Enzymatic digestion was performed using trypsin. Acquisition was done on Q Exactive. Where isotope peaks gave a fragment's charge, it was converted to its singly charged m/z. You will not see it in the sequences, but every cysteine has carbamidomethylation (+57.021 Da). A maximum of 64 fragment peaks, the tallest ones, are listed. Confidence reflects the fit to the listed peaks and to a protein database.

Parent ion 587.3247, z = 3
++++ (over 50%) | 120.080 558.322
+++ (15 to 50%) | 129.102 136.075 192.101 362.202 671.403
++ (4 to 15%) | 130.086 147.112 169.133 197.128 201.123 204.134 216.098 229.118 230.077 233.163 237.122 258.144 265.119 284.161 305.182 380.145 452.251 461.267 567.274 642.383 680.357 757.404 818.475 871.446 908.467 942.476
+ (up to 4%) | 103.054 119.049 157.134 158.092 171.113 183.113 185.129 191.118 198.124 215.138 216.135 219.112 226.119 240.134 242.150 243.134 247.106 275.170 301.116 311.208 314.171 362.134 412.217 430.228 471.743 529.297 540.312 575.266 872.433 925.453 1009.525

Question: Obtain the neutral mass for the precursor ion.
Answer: 1758.952 Da, obtained as 3 × (m/z − 1.00728).

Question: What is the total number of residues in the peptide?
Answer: The peptide has 16 residues.

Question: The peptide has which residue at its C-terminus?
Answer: It is lysine (K).

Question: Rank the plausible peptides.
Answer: SKLEALDNAFLPVSQK
How sure: 0.99

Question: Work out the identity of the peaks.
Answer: y5 (558.322), F immonium (120.080), y3 (362.202), y1-H2O (129.102), y6 (671.403), y1 (147.112), y7 (818.475), PV-CO internal (169.133), b9 (942.476), PV internal (197.128), y2-NH3 (258.144), LD-CO internal (201.123), DN internal (230.077), SQ internal (216.098), PVS internal (284.161), b7 (757.404), y1-NH3 (130.086), y4 (461.267), LD internal (229.118), b8 (871.446), b6 (642.383), b5 (529.297), b2 (216.135), y2 (275.170), b3-H2O (311.208), AL-CO internal (157.134), PVSQ internal (412.217), LEA internal (314.171), AL internal (185.129), b9++ (471.743), AF internal (219.112), LE internal (243.134), y5-H2O (540.312), b9-NH3 (925.453), b2-H2O (198.124), AF-CO internal (191.118), LE-CO internal (215.138)